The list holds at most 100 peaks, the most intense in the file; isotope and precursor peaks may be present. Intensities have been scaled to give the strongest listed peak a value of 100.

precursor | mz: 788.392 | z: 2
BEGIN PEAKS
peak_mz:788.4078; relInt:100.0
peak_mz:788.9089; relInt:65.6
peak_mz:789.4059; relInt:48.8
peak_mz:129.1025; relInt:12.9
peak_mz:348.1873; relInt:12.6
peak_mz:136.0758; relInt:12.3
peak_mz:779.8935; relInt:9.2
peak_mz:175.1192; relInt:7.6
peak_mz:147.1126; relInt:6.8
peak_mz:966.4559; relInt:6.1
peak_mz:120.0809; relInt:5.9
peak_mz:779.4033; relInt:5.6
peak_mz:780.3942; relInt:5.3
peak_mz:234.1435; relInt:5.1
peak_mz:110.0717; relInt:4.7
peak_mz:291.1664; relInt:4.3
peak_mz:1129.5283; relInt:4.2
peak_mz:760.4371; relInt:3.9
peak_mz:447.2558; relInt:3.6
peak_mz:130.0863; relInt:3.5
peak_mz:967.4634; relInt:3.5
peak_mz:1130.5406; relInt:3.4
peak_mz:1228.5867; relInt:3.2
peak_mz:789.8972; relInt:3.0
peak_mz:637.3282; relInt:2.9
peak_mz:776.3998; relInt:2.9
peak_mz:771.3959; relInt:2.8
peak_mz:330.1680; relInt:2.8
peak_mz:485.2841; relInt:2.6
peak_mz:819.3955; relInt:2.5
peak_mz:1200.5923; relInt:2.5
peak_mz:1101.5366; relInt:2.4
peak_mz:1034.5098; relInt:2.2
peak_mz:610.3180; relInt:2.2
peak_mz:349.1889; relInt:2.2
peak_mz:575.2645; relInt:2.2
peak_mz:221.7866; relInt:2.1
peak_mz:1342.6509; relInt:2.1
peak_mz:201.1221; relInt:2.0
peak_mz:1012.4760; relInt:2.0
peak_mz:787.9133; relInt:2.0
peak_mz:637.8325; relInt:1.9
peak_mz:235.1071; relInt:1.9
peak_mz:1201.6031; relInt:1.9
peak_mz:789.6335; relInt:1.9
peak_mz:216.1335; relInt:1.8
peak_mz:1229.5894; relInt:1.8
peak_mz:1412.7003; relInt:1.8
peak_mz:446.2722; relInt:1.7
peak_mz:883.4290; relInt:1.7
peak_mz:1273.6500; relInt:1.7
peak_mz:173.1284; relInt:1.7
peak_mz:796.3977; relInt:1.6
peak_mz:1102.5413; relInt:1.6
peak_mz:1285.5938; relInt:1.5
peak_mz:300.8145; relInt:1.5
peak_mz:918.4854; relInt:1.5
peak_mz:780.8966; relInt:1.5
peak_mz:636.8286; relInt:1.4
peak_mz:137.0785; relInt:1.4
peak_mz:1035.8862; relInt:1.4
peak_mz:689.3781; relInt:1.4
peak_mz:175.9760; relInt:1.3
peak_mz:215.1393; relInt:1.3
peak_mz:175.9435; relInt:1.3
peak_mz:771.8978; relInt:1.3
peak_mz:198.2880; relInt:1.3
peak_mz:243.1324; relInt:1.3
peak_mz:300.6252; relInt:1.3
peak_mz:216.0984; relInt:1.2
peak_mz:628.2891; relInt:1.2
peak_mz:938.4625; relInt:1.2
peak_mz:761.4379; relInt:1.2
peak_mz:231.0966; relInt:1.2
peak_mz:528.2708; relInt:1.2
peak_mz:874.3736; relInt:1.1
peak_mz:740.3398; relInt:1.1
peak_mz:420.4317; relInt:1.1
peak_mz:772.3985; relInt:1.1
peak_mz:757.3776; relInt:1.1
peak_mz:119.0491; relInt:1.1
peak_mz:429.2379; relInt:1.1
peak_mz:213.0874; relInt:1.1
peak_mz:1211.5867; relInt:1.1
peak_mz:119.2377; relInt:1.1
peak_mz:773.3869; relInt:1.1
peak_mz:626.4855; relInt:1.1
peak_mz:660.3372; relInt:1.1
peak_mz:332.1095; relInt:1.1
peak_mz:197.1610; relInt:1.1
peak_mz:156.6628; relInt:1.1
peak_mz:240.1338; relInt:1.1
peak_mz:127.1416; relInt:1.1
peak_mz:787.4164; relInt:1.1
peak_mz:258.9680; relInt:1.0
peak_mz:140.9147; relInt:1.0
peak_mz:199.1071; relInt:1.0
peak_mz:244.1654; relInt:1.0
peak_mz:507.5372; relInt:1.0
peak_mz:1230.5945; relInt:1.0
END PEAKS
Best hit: RLEEYGAFYVGGSK [0.99]
Bonds covered: 8 of 13
Observed mass: 1574.769 Da
Order taken from the database: R1-E4, Y5-A7
Ion assignments: 120.0809 = imm. F, 129.1025 = y1-H2O, 130.0863 = y1-NH3, 136.0758 = imm. Y, 137.0785 = imm. Y isotope, 147.1126 = y1, 215.1393 = LE-CO internal, 216.1335 = y2-H2O, 234.1435 = y2, 243.1324 = LE internal, 291.1664 = y3, 348.1873 = y4, 349.1889 = y4 isotope, 429.2379 = y5-H2O, 447.2558 = y5, 528.2708 = b4, 610.3180 = y6, 757.3776 = y7, 779.8935 = p-NH3^2, 780.3942 = p-NH3^2 isotope, 780.8966 = p-NH3^2 2nd isotope, 819.3955 = b7, 966.4559 = b8, 967.4634 = b8 isotope, 1101.5366 = a9, 1102.5413 = a9 isotope, 1129.5283 = b9, 1130.5406 = b9 isotope, 1211.5867 = b10-NH3, 1228.5867 = b10, 1229.5894 = b10 isotope, 1230.5945 = b10 2nd isotope, 1285.5938 = b11, 1342.6509 = b12

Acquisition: Taxon: Homo sapiens. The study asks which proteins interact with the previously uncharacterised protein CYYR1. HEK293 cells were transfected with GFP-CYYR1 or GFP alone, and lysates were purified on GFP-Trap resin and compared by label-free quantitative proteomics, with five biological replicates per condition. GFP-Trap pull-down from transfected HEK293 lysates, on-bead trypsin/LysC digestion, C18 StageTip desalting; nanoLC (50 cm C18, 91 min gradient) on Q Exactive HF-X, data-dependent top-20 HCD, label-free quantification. Recorded for this sample: strain: HEK293; material: cell lysate; extract: GFP-Trap affinity pull-down. Protease: trypsin. Acquisition details: instrument Q Exactive HF-X, fragmentation HCD.